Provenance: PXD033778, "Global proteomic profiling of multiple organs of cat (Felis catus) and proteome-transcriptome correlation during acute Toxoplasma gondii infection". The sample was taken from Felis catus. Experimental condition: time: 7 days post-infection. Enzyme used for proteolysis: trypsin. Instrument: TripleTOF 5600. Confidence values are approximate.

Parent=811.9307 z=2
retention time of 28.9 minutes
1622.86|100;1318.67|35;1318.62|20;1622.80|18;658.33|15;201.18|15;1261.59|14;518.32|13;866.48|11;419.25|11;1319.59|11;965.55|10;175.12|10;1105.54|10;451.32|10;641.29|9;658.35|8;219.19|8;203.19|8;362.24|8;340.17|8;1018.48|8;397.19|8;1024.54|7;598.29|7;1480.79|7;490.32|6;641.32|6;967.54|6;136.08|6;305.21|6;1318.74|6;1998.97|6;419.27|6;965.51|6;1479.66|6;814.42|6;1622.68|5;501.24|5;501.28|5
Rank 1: [iTRAQ8plex]-GGVSGFGVPPASMR [very strong]
PTMs: an iTRAQ 8-plex tag on the N-terminus; Formula: C64[13C]7H115N20[15N]O20S; Calculated mass: 1621.8553 Da; Error: -5.2 ppm; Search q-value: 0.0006; Measured neutral mass: 1621.847 Da; Order taken from the database: S4-F6, P9-M13
Peak assignments: y1 = 175.12, y6 = 658.33, y8 = 814.42, y11 = 1105.54, b1 = 362.24, b2 = 419.25, b3 = 518.32, b7 = 866.48, b8 = 965.55, y10-NH3²⁺ = 501.24, a3 = 490.32, parent = 1622.86, cleaved tag = 305.21